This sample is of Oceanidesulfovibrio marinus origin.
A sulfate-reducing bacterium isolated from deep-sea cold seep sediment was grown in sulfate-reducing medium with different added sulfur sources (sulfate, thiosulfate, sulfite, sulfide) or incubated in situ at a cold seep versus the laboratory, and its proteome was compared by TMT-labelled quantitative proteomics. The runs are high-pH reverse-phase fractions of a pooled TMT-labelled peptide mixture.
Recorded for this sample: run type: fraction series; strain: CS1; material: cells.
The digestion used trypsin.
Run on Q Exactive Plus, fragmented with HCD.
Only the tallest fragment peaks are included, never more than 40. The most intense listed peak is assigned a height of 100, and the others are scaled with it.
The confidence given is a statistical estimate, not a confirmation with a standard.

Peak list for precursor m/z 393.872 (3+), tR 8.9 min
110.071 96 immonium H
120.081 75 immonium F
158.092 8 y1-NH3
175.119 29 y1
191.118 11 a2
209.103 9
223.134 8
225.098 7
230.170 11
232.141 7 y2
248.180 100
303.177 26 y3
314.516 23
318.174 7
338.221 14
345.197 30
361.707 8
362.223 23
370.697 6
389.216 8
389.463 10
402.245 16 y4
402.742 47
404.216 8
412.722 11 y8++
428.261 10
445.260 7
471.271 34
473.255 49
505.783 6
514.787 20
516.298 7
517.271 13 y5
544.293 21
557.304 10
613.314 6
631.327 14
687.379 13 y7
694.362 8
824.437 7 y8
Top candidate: FAHHGLDVAGR
Est. probability: 99%
Mods: none | Share of listed intensity explained: 38% | Bonds covered: 7 of 10 | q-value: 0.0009 | Organism: Oceanidesulfovibrio marinus | Measured neutral mass: 1178.594 Da